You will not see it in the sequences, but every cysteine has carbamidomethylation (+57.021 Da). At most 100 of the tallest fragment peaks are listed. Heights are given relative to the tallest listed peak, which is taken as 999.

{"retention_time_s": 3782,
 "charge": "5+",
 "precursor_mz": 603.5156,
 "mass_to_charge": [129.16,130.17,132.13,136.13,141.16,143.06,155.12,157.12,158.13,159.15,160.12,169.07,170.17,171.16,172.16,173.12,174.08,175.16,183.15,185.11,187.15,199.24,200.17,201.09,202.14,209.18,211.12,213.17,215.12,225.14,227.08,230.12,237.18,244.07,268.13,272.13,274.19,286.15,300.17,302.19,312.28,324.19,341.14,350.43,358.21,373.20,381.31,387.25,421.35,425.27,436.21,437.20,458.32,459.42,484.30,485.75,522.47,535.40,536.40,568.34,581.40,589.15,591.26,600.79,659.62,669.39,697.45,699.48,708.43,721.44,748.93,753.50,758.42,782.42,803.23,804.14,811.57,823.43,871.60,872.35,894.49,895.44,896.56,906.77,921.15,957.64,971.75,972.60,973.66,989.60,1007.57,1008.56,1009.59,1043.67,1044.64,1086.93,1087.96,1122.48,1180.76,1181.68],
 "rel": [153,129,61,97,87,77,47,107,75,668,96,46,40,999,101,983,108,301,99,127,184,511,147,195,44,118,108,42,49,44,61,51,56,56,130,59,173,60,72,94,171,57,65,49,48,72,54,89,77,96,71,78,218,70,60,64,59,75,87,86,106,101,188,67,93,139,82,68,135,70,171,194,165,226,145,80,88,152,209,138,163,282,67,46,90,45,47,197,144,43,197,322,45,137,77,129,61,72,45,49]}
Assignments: y1-H2O = 157.12, imm W = 159.15, a2 = 171.16, y1 = 175.16, b2 = 199.24, b3-H2O = 268.13, b3 = 286.15, b4-H2O = 381.31, y3 = 387.25, y4 = 458.32, y4 isotope = 459.42, y10++ = 522.47, y12++ = 659.62, y14++ or b7-H2O = 753.50, y7 = 758.42, y15++ = 803.23, y8 = 871.60, y17++ = 921.15, b9 = 957.64, y18++ = 971.75, y9 = 972.60, y9 isotope = 973.66, y10 = 1043.67, y10 isotope = 1044.64, y20++ = 1086.93, y11 = 1180.76
Peptide: VVSIADWADDTVHVSTHHATLGKDAVLR 0.99
Modified residues: none | Molecular formula: C132H209N39O42 | Calculated monoisotopic mass: 3012.5417 Da | Precursor error: -0.0 ppm | Explained intensity: 38% | Backbone bonds with an ion: 16 of 27 | Source protein: FeS assembly protein SufD (MSMEI_3044, I7FLB0) | Organism: Mycolicibacterium smegmatis | Precursor neutral mass: 3012.542 Da

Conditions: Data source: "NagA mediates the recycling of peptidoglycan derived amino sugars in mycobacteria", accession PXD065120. Sample organism: Mycolicibacterium smegmatis. Sample details: material: whole cells; medium: Middlebrook 7H9; time: mid-exponential phase (OD600 0.8); genotype: wild type. For digestion, trypsin was used. Mass spectrometer: Orbitrap Fusion. Low-resolution MS/MS; allow 0.5 m/z on fragment masses.